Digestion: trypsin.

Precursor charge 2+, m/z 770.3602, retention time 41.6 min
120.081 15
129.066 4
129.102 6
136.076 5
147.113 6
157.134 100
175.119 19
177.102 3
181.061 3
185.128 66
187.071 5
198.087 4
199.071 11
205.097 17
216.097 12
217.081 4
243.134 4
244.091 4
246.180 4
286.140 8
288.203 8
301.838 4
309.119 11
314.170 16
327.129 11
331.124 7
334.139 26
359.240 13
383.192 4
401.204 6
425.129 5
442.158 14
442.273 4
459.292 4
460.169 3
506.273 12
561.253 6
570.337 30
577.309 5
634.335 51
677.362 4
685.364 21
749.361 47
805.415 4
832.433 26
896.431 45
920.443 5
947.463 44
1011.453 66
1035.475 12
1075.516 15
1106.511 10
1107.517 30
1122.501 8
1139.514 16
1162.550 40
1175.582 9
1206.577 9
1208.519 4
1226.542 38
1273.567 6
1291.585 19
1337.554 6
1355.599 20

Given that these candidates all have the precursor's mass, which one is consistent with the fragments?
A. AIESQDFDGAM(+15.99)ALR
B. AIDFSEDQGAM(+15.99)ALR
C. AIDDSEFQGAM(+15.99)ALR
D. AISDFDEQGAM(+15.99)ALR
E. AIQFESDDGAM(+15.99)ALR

A

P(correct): 0.99
Annotation: y1+ at 175.119 | y2+ at 288.203 | y3+ at 359.240 | y4+ at 506.273 | y5+ at 577.309 | y6+ at 634.335 | y7+ at 749.361 | y8+ at 896.431 | y9+ at 1011.453 | y10+ at 1139.514 | y11+ at 1226.542 | y12+ at 1355.599 | b2+ at 185.128 | b3+ at 314.170 | b4+ at 401.204 | y6-CH4SO+ at 570.337 | y7-CH4SO+ at 685.364 | y8-CH4SO+ at 832.433 | y9-CH4SO+ at 947.463 | y10-CH4SO+ at 1075.516 | y10-NH3+ at 1122.501 | y10-H2O++ at 561.253 | y11-CH4SO+ at 1162.550 | y12-CH4SO+ at 1291.585 | b4-H2O+ at 383.192 | a2+ at 157.134 | GA internal at 129.066 | SQ-H2O internal at 198.087 | ES-H2O internal at 199.071 | SQ internal at 216.097 | ES internal at 217.081 | IE internal at 243.134 | QD internal at 244.091 | SQD internal at 331.124 | ESQD internal at 460.169 | imm. F at 120.081